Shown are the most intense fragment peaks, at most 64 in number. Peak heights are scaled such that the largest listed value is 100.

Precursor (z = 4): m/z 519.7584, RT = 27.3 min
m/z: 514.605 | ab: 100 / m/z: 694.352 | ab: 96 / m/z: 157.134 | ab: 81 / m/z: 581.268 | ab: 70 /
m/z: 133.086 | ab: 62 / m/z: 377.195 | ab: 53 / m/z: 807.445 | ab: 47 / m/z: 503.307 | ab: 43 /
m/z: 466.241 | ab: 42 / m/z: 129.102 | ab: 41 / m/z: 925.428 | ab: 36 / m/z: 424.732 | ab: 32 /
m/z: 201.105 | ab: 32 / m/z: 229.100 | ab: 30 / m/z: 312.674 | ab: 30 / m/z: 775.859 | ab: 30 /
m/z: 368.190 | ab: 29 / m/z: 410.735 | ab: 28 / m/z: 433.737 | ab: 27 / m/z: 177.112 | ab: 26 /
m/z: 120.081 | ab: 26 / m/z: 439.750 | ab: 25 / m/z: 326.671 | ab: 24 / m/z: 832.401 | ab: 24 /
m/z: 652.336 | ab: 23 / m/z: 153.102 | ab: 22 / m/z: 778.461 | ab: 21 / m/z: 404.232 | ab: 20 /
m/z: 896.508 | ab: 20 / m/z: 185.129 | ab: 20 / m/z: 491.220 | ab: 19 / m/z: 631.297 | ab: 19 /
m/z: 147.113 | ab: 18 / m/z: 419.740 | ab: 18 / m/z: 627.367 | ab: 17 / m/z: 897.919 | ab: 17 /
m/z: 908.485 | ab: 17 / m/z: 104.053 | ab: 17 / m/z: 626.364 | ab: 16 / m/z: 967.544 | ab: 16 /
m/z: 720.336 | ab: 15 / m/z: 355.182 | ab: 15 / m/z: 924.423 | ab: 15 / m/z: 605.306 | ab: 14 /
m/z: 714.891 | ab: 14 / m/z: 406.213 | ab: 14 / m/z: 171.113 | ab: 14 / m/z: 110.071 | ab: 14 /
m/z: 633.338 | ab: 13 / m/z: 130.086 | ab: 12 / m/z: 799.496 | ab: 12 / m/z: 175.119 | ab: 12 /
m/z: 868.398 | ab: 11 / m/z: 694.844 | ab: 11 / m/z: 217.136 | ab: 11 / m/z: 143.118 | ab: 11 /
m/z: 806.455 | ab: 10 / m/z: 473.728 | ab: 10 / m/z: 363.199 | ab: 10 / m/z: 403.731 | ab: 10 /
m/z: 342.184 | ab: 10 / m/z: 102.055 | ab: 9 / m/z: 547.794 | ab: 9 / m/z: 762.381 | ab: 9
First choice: AIPMIYNKMDHEVQGAMK (0.90)
Modified residues: none
Chemical formula: C90H146N24O26S3
Calculated mass: 2075.0002 Da
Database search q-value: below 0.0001
From protein: Peptidase M16 domain protein (Amuc_0576, B2UPD6)
Species: Akkermansia muciniphila
Measured neutral mass: 2075.004 Da
Residues whose order the peaks leave open: A1-I2, Y6-H11, V13-Q14, G15-M17
Peak labels:
ion	m/z
immonium E	102.055
immonium M	104.053
immonium H	110.071
y1-H2O	129.102
y1-NH3	130.086
y1	147.113
a2	157.134
b2	185.129
y4	406.213
y16++++	473.728
y16+++	631.297
y6	633.338
y7	762.381
y13++	775.859
y14++	832.401
y15++	897.919
Another precursor seems to contribute: MNRLHTLIDGFSR/3 at m/z 520.61, with y1 175.119, y4 466.241, y5 581.268, b5 652.336, y6 694.352, y8 908.485

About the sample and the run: This sample is of Akkermansia muciniphila ATCC BAA-835 origin. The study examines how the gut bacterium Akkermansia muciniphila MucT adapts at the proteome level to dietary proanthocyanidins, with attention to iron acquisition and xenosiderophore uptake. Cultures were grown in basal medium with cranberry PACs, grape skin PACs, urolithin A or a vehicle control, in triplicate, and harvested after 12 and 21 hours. Sample conditions: strain: MucT (ATCC BAA-835); material: cells; medium: basal medium; treatment: vehicle control; time: 21 h. Proteolytic enzyme: trypsin. Spectra were recorded on Orbitrap Exploris 480 using HCD fragmentation.